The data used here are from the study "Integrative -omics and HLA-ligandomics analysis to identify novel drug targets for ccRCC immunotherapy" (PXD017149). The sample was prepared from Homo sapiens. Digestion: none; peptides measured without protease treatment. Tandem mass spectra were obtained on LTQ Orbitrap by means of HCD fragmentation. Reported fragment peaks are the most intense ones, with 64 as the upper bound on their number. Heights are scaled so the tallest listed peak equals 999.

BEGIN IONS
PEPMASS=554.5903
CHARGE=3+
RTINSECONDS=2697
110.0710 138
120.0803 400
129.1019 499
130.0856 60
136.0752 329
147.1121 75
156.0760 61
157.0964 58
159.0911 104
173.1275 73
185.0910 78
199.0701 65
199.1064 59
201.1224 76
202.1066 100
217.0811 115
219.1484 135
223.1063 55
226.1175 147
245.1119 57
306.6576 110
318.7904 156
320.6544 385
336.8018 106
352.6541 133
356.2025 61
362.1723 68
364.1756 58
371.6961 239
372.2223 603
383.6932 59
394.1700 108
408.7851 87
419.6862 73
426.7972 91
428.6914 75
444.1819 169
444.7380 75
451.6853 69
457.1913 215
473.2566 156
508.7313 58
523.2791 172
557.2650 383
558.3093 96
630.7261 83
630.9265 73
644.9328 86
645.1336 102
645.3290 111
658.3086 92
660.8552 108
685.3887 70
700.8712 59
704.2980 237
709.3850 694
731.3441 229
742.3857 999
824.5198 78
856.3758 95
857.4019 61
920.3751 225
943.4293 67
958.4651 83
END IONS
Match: DGRDIM[Oxidation]TDPSWPQK (very high)
Chemical formula: C70H108N20O25S | Calculated monoisotopic mass: 1660.7515 Da | Error: -1.5 ppm | Bonds covered: 7 of 13 | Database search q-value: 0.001 | Protein match: Collagen alpha-1(XV) chain (COL15A1, P39059) | Location: 1308-1321 | Organism: Homo sapiens | Order taken from the database: D1-D4, T7-D8, S10-W11, P12-Q13
Peak assignments: 129.1019 = y1-H2O; 130.0856 = y1-NH3; 147.1121 = y1; 156.0760 = b3-H2O++; 159.0911 = imm W; 352.6541 = b6++; 362.1723 = int IM[Oxidation]T; 371.6961 = y6++; 372.2223 = y3; 394.1700 = b7-H2O++; 444.1819 = b4; 451.6853 = b8-H2O++; 557.2650 = b5; 645.3290 = y5; 704.2980 = b6; 742.3857 = y6; 856.3758 = b8-CH4SO; 920.3751 = b8; 958.4651 = y8